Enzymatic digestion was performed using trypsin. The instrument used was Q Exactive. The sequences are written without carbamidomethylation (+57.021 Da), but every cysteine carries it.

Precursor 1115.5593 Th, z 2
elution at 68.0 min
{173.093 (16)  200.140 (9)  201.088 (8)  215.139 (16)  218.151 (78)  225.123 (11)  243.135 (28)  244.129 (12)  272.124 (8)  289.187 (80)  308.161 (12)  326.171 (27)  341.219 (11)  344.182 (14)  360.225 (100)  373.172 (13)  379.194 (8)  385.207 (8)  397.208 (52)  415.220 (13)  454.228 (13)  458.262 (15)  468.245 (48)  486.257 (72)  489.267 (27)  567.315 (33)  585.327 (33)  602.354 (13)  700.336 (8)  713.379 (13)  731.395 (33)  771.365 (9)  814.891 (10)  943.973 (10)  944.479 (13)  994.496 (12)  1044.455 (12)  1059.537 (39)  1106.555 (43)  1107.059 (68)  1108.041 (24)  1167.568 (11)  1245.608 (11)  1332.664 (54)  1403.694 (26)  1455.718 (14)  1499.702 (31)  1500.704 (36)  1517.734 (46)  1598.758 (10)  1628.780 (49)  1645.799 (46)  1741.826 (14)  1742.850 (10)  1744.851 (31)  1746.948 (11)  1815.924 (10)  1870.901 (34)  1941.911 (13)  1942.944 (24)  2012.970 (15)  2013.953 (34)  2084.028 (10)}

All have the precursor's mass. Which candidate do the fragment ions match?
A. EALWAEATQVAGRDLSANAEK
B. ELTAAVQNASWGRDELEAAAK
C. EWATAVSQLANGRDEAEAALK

Choice B (ELTAAVQNASWGRDELEAAAK).

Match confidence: 99%
Ion assignments: int(TA) (173.093), y2-H2O+ (200.140), int(EA) (201.088), a2+ (215.139), y2+ (218.151), b2-H2O+ (225.123), b2+ (243.135), int(TAA) (244.129), int(EAA) (272.124), y3+ (289.187), b3-H2O+ (326.171), b3+ (344.182), y4+ (360.225), int(LEAA) (385.207), b4-H2O+ (397.208), b4+ (415.220), a5+ (458.262), b5-H2O+ (468.245), b5+ (486.257), y5+ (489.267), b6-H2O+ (567.315), b6+ (585.327), y6+ (602.354), b7+ (713.379), y7+ (731.395), b15++ (814.891), y18++ (943.973), y18++ M+1 (944.479), y19++ (994.496), y10+ (1059.537), precursor-H2O++ (1106.555), precursor-NH3++ (1107.059), y11+ (1245.608), y12+ (1332.664), y13+ (1403.694), y14-NH3+ (1500.704), y14+ (1517.734), b15+ (1628.780), y15+ (1645.799), b16+ (1741.826), y16+ (1744.851), y17+ (1815.924), b17+ (1870.901), b18+ (1941.911), b19+ (2012.970), b20+ (2084.028)